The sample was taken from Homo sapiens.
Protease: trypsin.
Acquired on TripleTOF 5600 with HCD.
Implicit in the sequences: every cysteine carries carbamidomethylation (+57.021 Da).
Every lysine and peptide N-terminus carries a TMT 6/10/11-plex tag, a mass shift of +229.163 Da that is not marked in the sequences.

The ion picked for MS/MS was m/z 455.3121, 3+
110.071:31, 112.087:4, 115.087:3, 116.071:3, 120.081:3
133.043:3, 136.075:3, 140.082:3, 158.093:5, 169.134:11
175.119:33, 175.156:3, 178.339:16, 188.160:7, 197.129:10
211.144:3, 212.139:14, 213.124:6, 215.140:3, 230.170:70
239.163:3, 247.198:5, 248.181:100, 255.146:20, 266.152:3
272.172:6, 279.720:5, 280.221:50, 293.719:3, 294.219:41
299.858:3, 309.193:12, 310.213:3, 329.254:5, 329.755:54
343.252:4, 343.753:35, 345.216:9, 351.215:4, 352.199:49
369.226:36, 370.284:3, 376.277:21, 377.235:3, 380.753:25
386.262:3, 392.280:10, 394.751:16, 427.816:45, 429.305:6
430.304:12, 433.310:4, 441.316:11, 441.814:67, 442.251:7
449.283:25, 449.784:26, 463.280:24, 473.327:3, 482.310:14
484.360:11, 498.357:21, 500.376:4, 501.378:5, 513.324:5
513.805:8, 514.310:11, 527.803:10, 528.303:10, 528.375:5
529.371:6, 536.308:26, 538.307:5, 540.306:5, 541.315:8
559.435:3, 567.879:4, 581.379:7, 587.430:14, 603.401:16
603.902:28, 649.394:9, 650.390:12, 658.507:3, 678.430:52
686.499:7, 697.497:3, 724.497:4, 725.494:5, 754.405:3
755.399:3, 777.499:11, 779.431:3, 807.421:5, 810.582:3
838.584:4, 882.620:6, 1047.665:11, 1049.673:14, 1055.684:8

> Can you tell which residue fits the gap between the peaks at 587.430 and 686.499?
The match is valine (V): gap 99.069, residue mass 99.068.

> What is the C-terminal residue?
Residue: arginine (R).

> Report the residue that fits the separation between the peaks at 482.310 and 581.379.
It works out to 99.069, which fits valine (V) (residue mass 99.068).

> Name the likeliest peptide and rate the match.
{"KVPVIPPR": "99%"}

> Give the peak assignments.
- 112.087: immonium R-NH3
- 158.093: y1-NH3
- 175.119: y1
- 230.170: tag ion
- 255.146: y2-NH3
- 272.172: y2
- 294.219: b1++
- 310.213: int. PVI
- 343.753: b2++
- 351.215: y3-H2O
- 352.199: y3-NH3
- 369.226: y3
- 392.280: b3++
- 441.814: b4++
- 482.310: y4
- 498.357: b5++
- 559.435: a1
- 581.379: y5
- 587.430: b1
- 658.507: a2
- 678.430: y6
- 686.499: b2
- 777.499: y7
- 882.620: b4

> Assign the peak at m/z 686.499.
Assignment for m/z 686.499: b2, i.e. the first 2 residues (KV), charge 1+.